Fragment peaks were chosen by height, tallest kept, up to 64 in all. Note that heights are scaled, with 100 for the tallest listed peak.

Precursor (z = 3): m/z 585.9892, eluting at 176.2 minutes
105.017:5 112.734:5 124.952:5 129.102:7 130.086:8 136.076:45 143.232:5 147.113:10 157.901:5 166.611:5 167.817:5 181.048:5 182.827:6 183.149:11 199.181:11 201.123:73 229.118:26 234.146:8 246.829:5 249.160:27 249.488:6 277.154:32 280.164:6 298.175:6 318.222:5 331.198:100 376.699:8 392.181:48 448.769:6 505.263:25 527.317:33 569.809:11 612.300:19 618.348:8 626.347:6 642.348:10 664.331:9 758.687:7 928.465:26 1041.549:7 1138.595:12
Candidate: DLYLIPLSAQDPVPSK - 0.99
PTMs: none
Precursor mass error: +0.2 ppm
Cleavages seen: 11 of 15
From protein: Death-inducer obliterator 1 (DIDO1, Q9BTC0)
Residues: 1158-1173
Precursor neutral mass: 1754.946 Da
Residues the ladder does not order: D1-L2, S8-Q10, P12-V13
Peak identities: 129.102: y1-H2O, 130.086: y1-NH3, 136.076: imm(Y), 147.113: y1, 201.123: a2, 229.118: b2, 234.146: y2, 249.160: int(LY-CO), 277.154: int(LY), 280.164: int(PLS-H2O), 298.175: int(PLS), 331.198: y3, 376.699: y7-H2O^2, 392.181: b3, 505.263: b4, 527.317: y5, 569.809: y11^2, 612.300: int(PLSAQD), 618.348: b5, 626.347: y12^2, 642.348: y6, 928.465: y9, 1041.549: y10, 1138.595: y11

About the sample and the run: The sample analysed here came from Homo sapiens. Recorded for this sample: method: Q Exactive, LC-MS/MS. Proteins were subjected to digestion with trypsin. Precursors were fragmented using HCD.